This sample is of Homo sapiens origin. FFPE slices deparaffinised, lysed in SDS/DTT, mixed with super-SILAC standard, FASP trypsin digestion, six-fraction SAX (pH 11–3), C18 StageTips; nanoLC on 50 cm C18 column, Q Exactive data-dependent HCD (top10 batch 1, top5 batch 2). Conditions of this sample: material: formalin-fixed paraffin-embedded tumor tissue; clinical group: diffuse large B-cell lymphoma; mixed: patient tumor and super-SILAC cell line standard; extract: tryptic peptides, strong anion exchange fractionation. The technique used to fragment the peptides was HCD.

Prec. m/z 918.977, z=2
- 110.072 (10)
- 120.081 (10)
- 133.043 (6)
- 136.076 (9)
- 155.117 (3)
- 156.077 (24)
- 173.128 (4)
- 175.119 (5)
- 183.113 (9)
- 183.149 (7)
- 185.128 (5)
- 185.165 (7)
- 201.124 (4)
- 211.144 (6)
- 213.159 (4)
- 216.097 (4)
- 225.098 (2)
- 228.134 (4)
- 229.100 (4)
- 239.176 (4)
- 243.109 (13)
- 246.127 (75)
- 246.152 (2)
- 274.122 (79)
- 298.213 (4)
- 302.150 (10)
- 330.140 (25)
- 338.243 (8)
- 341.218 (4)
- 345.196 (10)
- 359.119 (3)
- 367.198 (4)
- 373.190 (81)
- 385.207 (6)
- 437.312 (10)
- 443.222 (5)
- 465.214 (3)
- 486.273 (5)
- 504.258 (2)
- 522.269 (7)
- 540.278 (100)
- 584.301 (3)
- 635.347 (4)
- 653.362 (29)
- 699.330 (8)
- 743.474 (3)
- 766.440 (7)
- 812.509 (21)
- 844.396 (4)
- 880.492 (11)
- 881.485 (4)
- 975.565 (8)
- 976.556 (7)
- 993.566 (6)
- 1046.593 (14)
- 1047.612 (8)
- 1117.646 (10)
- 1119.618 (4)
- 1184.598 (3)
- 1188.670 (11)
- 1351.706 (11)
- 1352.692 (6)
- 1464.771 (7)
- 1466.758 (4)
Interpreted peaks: 156.077 = y1 +H | 243.109 = y2 +S | 330.140 = y3 +S | 443.222 = y4 +I | 540.278 = y5 +P | 653.362 = y6 +L | 766.440 = y7 +I | 880.492 = y8 +N | 993.566 = y9 +L | 1464.771 = y13 | 274.122 = b2 +C(+57.02)L | 373.190 = b3 +V | 486.273 = b4 +I | 844.396 = b7 +DDQ | 1184.598 = b10 +LNI | 225.098 = y2-H2O | 522.269 = y5-H2O | 635.347 = y6-H2O | 975.565 = y9-H2O | 976.556 = y9-NH3 | 133.043 = a1 | 246.127 = a2 | 345.196 = a3 | 173.128 = int. IS-CO | 183.113 = int. IS-H2O | 183.149 = int. LP-CO | 185.165 = int. LV-CO | 201.124 = int. IS | 211.144 = int. LP | 213.159 = int. LV | 228.134 = int. LN | 341.218 = int. LNI | 359.119 = int. DDQ | 385.207 = int. PISS | 437.312 = int. ILPI | 110.072 = imm(H)
First choice: C(+57.02)LVIDDQLNILPISSH - 99%
Modified residues: carbamidomethylation on C1 | Formula: C80H133N21O26S | Cleavages seen: 12 of 15 | Protein's organism: Homo sapiens | Observed mass: 1835.939 Da | Order taken from the database: C1-L2, D5-Q7